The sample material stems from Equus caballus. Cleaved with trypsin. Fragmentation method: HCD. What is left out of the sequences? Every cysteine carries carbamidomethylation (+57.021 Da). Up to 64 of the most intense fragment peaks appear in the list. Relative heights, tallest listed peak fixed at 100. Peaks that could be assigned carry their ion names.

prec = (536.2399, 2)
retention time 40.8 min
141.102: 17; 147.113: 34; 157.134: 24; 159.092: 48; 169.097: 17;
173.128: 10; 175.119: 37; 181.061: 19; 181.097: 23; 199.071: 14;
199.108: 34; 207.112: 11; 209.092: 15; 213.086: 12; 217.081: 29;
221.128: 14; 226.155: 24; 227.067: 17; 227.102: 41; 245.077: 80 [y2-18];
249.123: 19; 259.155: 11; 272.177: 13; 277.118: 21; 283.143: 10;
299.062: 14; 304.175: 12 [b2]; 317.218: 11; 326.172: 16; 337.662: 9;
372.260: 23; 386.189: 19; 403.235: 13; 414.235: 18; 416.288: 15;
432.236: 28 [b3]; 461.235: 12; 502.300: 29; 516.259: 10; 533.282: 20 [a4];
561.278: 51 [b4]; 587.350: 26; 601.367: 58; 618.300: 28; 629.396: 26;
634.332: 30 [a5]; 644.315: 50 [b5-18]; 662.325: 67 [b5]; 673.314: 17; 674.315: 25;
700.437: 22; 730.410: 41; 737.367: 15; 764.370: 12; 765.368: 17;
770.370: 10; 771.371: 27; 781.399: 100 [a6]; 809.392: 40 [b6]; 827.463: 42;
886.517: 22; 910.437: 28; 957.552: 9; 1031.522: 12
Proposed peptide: RFQETFED
Conf.: 0.95
Calculated mass: 1070.4669 Da | Cleavages seen: 5 of 7 | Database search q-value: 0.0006 | Protein match: Tartrate-resistant acid phosphatase type 5 (ACP5, F6WFF6) | Protein positions: 85-92 | Neutral mass: 1070.465 Da | Termini: one end was not made by the enzyme